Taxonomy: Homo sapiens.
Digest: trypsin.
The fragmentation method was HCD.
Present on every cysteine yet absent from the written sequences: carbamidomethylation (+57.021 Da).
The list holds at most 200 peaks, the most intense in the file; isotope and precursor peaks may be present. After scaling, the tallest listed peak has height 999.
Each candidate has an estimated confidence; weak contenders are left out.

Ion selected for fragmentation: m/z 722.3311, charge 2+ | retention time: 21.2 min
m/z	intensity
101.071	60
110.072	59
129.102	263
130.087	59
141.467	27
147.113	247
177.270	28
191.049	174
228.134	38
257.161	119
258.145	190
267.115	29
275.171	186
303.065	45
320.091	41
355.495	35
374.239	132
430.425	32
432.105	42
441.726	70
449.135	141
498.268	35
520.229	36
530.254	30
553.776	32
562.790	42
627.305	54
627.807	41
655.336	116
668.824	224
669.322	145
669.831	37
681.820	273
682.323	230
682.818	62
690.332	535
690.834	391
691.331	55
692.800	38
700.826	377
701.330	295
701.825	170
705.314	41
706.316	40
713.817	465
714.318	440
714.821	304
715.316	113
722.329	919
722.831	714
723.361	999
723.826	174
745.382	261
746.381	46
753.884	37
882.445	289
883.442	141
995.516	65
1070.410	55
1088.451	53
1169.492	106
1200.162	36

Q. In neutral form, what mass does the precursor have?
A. That works out to 1442.648 Da: (m/z − 1.00728) × 2.

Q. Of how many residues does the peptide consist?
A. It contains 11 residues.

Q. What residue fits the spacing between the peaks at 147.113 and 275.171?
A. The residue matching the gap of 128.058 is glutamine (Q), residue mass 128.059.

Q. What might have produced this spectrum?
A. [Carbamyl]-M[Oxidation]EELHNQEVQK
Confidence: 99%
Not ruled out: none close

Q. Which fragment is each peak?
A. 722.329 precursor^2; 722.831 precursor^2 iso1; 690.332 precursor-64^2; 713.817 precursor-17^2; 714.318 precursor-17^2 iso1; 690.834 precursor-64^2 iso1; 714.821 precursor-17^2 iso2; 882.445 y7; 129.102 y1-18; 745.382 y6; 147.113 y1; 258.145 y2-17; 275.171 y2; 191.049 b1; 449.135 b3; 883.442 y7 iso1; 374.239 y3; 257.161 y2-18; 715.316 precursor-17^2 iso3; 1169.492 b9; 441.726 y7^2; 101.071 Imm-Q; 130.087 y1-17; 110.072 Imm-H; 1070.410 b8; 691.331 precursor-64^2 iso2; 627.305 y10^2; 746.381 y6 iso1; 562.790 y9^2; 627.807 y10^2 iso1; 320.091 b2; 228.134 VQ internal; 498.268 y8^2